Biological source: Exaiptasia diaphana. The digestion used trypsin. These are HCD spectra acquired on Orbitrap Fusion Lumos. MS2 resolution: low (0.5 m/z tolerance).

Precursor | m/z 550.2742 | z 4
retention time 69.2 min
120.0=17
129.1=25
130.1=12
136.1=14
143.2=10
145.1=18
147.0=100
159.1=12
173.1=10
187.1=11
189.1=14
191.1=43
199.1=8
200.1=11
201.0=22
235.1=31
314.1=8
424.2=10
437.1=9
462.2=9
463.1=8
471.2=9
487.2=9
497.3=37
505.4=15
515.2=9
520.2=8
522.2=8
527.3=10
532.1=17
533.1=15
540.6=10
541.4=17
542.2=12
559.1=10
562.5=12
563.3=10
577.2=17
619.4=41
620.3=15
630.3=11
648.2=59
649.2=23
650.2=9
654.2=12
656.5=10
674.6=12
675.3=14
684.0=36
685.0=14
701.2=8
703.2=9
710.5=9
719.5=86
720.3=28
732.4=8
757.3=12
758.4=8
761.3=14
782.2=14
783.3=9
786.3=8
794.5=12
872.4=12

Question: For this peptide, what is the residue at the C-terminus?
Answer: Lysine (K).

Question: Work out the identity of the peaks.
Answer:
imm. F: 120.0
imm. Y: 136.1
y(1): 147.0
b(2): 200.1
y(3): 424.2
b(4): 462.2
b(5)-H2O: 559.1
b(5): 577.2
y(10)²⁺: 619.4
b(6): 648.2
b(6) 13C: 649.2
y(5): 654.2
y(11)²⁺: 684.0
y(12)²⁺: 719.5
b(7): 761.3
y(6): 782.2
y(6) 13C: 783.3

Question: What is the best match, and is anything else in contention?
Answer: KAFDDAIAELDNLKDDNYK, 0.99

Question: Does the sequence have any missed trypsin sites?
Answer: Missed after K1 and K14; count 2.

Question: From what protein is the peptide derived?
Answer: 14-3-3 domain-containing protein (A0A913Y920), residues 202 to 220.